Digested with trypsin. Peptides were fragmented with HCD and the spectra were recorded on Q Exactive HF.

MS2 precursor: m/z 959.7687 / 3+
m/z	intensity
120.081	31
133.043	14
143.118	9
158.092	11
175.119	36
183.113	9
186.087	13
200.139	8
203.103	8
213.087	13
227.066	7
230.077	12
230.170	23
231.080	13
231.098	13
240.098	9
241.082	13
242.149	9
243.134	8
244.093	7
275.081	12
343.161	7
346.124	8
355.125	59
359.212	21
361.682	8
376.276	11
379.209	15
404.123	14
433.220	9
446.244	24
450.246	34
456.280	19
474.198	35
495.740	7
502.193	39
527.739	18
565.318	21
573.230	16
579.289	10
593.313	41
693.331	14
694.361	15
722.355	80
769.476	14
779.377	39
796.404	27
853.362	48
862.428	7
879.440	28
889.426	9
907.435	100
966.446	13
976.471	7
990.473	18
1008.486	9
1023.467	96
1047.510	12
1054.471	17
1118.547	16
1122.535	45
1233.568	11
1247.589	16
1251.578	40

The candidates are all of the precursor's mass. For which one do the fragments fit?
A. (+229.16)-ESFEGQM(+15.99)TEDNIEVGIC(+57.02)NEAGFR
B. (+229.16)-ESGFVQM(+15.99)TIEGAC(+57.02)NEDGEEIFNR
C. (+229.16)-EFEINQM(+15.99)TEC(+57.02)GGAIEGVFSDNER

Answer A: (+229.16)-ESFEGQM(+15.99)TEDNIEVGIC(+57.02)NEAGFR. A count of matched b and y ions gives 17 for A, 3 for B and 2 for C.

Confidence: confident, 99%
Assigned peaks: y1 175.119; y3 379.209; y4 450.246; y5 579.289; y6 693.331; y7 853.362; y8 966.446; y9 1023.467; y10 1122.535; y11 1251.578; b1 359.212; b2 446.244; b3 593.313; b4 722.355; b5 779.377; b6 907.435; b7 1054.471; y1-NH3 158.092; y4-NH3 433.220; y11-H2O 1233.568; b6-H2O 889.426; b7-CH4SO 990.473; a3 565.318; a4 694.361; a6 879.440; int GQ 186.087; int TE-CO 203.103; int TE-H2O 213.087; int DN 230.077; int TE 231.098; int IE 243.134; int NE 244.093; int C(+57.02)N 275.081; int DNI 343.161; int TED 346.124; int C(+57.02)NE 404.123; F immonium 120.081; C(cam) immonium 133.043; cleaved tag 230.170